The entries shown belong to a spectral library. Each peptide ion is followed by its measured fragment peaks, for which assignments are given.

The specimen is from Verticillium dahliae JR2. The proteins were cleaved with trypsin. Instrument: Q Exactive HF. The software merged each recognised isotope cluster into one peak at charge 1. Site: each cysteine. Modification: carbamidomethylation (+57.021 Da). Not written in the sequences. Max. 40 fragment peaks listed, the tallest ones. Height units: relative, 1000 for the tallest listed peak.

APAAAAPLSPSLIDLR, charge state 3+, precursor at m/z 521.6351
120.0810 (68)
129.1024 (49)
141.1028 (83) [a2]
157.0974 (111) [internal SP-CO]
167.0559 (74)
167.0805 (74) [internal SP-H2O]
169.0973 (175) [b2]
175.1193 (155) [y1]
183.1495 (66) [internal PL-CO]
185.0922 (141) [internal SP]
201.1233 (53) [internal LS]
211.1442 (44) [internal PL]
214.1185 (60) [internal AAA]
240.1349 (245) [b3]
271.1773 (57) [y2-NH3]
280.1643 (88) [internal PLS-H2O]
288.2033 (1000) [y2]
298.1767 (143) [internal PLS]
299.0609 (253)
301.0597 (226)
311.1717 (239) [b4]
337.1868 (59)
346.9729 (45)
354.2158 (106) [a5]
382.2082 (358) [b5]
403.2311 (125) [y3]
417.0365 (75)
425.2499 (93) [a6]
453.2457 (508) [b6]
516.3144 (190) [y4]
526.2881 (69) [internal PSLID]
550.3016 (46) [b7]
629.3984 (265) [y5]
663.3821 (116) [b8]
716.4312 (586) [y6]
726.4131 (62)
795.4700 (59) [y7-H2O]
813.4842 (670) [y7]
900.5112 (167) [y8]
1092.6471 (46) [y10-H2O]
Assignment confidence: very strong, 98%

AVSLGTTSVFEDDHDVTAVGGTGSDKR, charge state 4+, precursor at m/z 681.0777
187.1077 (121) [internal VS]
201.1231 (207) [internal SL]
216.0982 (71) [internal GGT]
226.1175 (54)
240.1348 (287) [b3-H2O]
242.1154 (55)
249.1603 (56)
258.1407 (260) [b3]
298.2116 (149)
303.2135 (640) [y2]
331.1963 (184)
410.2021 (64)
428.2159 (56)
562.2939 (142) [y5]
663.3347 (131) [y6]
673.3486 (51)
720.3584 (251) [y7]
777.3846 (1000) [y8]
801.4141 (244)
815.3793 (65) [y16^2]
876.4576 (331) [y9]
879.8927 (77) [y17^2]
880.4178 (69)
902.4581 (313)
947.4749 (183) [y10]
1002.9617 (75) [y19^2]
1003.4825 (153)
1047.5004 (108)
1048.5354 (389) [y11]
1065.5115 (144)
1145.4712 (72)
1147.5717 (113)
1176.0354 (126) [y23^2]
1178.5927 (51)
1262.6395 (52) [y13]
1272.5909 (180)
1316.6154 (92) [y26-H2O^2]
1905.8517 (387) [y18]
2090.9431 (260)
2192.9963 (197) [y21]
Assignment confidence: very strong, 99%

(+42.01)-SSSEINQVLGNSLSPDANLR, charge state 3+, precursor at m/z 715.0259
156.6140 (29)
157.0606 (38)
175.1195 (47) [y1]
181.0610 (53)
199.0709 (230) [b2-H2O]
217.0824 (34) [b2]
226.0820 (33)
228.1337 (32) [internal IN]
240.0973 (37)
243.1093 (165) [internal NQ]
250.0826 (105)
268.0923 (192)
286.1041 (261) [b3-H2O]
304.1154 (97) [b3]
342.1775 (214) [internal NQV]
356.1927 (50) [internal INQ]
385.2214 (31) [y3-NH3]
397.1334 (58)
415.1458 (240) [b4-H2O]
433.1575 (239) [b4]
455.2620 (52) [internal INQV]
473.2847 (406) [y4]
546.2422 (106) [b5]
588.3120 (130) [y5]
685.3642 (821) [y6]
755.3668 (31) [y7-NH3]
771.2977 (28)
772.3954 (1000) [y7]
788.3395 (47) [b7]
885.4792 (152) [y8]
887.4069 (38) [b8]
972.5046 (158) [y9]
1086.5400 (45)
1126.5443 (46) [y11-NH3]
1143.5743 (296) [y11]
1256.6478 (176) [y12]
1258.6328 (29)
1331.4196 (32)
1331.7333 (33)
2152.3562 (29)
Assignment confidence: very strong, 99%